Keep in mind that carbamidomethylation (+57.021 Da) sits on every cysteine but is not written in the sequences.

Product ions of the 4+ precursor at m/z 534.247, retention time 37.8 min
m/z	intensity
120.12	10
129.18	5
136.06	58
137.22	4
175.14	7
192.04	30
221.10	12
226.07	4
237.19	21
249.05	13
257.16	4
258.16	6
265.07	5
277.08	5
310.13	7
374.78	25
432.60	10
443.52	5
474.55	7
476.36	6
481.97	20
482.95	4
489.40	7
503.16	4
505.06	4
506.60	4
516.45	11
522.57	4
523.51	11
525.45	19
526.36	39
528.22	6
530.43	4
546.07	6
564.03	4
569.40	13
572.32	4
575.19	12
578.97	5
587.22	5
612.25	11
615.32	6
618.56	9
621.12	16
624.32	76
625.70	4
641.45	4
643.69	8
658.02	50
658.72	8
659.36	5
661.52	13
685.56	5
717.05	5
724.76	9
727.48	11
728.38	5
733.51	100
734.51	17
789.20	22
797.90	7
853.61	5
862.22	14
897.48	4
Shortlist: {"YTFEQPKYDVDECRQR": 0.99}
Modifications: only the fixed ones; Elemental formula: C92H136N26O31S; Calculated mass: 2132.9586 Da; Matched intensity: 49%; Cleavages seen: 8 of 15; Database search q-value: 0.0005; Source protein: DNA-directed RNA polymerase subunit beta (rpoB, A9W8N8); Protein's organism: Methylorubrum extorquens; Stretches of unproven order: E4-Q5, P6-K7, Y8-D9, V10-D11, E12-Q15
Peak identities: 120.12 -> Imm-F, 136.06 -> Imm-Y, 175.14 -> y1, 237.19 -> a2, 265.07 -> b2, 374.78 -> y5++, 481.97 -> y7++, 575.19 -> y13+++, 621.12 -> y9++, 624.32 -> y14+++, 658.02 -> y15+++, 733.51 -> y11++, 862.22 -> y13++

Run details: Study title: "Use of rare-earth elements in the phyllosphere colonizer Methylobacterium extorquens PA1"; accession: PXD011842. The sample derives from Methylorubrum extorquens PA1. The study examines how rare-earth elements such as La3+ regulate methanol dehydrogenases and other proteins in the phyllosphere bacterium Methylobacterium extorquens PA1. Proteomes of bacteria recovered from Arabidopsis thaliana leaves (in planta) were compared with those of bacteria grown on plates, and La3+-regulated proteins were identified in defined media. Sample details: strain: PA1; material: bacterial cells. Proteolysis: trypsin. Mass spectrometer Orbitrap Fusion, fragmentation HCD. Fragments were measured at unit resolution, so match them within 0.5 m/z.